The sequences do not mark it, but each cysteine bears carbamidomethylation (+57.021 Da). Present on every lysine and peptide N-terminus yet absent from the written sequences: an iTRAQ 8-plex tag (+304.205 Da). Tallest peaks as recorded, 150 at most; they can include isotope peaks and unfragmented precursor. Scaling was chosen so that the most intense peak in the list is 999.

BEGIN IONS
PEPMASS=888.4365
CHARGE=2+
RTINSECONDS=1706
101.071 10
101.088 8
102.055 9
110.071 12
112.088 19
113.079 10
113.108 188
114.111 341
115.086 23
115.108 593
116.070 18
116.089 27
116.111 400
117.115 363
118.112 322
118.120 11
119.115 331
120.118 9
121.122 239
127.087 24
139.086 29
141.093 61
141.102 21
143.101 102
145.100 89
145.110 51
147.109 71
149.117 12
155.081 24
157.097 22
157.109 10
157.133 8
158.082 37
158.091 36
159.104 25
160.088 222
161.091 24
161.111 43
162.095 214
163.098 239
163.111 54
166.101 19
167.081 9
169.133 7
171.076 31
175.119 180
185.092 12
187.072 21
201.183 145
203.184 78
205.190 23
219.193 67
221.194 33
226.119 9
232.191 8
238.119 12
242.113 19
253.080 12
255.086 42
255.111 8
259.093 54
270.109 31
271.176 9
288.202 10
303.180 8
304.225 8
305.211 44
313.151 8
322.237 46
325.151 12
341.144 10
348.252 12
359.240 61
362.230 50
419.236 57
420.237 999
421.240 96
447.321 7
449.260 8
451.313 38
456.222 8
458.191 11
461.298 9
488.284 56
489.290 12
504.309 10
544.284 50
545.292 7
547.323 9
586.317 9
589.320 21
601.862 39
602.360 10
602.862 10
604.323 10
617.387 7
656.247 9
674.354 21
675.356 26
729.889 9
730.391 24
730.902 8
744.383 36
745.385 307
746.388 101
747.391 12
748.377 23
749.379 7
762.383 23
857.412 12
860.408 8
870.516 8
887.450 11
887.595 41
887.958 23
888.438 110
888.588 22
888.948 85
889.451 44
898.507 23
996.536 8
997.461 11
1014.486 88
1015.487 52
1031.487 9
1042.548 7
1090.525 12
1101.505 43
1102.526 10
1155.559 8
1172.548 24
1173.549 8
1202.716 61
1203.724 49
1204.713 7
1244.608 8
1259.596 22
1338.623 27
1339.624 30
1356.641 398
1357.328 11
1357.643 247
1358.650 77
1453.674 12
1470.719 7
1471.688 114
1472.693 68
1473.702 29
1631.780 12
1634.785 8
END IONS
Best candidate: DPSASPGDAGEQ(deam)AIR (confidence 0.99)
Calculated mass: 1774.8640 Da | Precursor error: -3.1 ppm | Explained intensity: 67% | Bonds covered: 12 of 14 | Source protein: Vinculin (VCL, P18206) | Location: 286-300 | Residues whose order the peaks leave open: P6-G7, G10-E11
Peak labels: 175.119 [y1]; 288.202 [y2]; 359.240 [y3]; 488.284 [y4]; 674.354 [y6]; 745.385 [y7]; 860.408 [y8]; 1014.486 [y10]; 1101.505 [y11]; 1172.548 [y12]; 1259.596 [y13]; 1356.641 [y14]; 420.237 [b1]; 604.323 [b3]; 675.356 [b4]; 762.383 [b5]; 1031.487 [b8]; 1102.526 [b9]; 157.109 [y1-H2O]; 158.091 [y1-NH3]; 271.176 [y2-NH3]; 997.461 [y10-NH3]; 1338.623 [y14-H2O]; 1339.624 [y14-NH3]; 586.317 [b3-H2O]; 744.383 [b5-H2O]; 888.438 [p^2]; 127.087 [int PG-CO]; 155.081 [int PG]; 157.097 [int PS-CO]; 167.081 [int PS-H2O]; 185.092 [int PS]; 187.072 [int DA]; 242.113 [int SPG]; 259.093 [int EQ(deam)]; 270.109 [int PGD]; 313.151 [int ASPG]; 341.144 [int PGDA]; 102.055 [Imm-E]; 112.088 [Imm-R-NH3]; 305.211 [intact tag]; 113.108 [tag reporter]; 114.111 [tag reporter]; 115.108 [tag reporter]; 116.111 [tag reporter]; 117.115 [tag reporter]; 118.112 [tag reporter]; 118.120 [tag reporter]; 119.115 [tag reporter]; 120.118 [tag reporter]; 121.122 [tag reporter]; 421.240 [b1 M+1]; 489.290 [y4 M+1]; 746.388 [y7 M+1]; 747.391 [y7 M+2]; 1015.487 [y10 M+1]; 1173.549 [y12 M+1]; 1357.643 [y14 M+1]; 1358.650 [y14 M+2]

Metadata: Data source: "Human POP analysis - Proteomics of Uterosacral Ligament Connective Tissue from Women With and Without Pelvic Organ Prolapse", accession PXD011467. Material from Homo sapiens was analysed. Conditions of this sample: material: uterosacral ligament connective tissue. The peptides result from digestion with trypsin. The instrument was Q Exactive.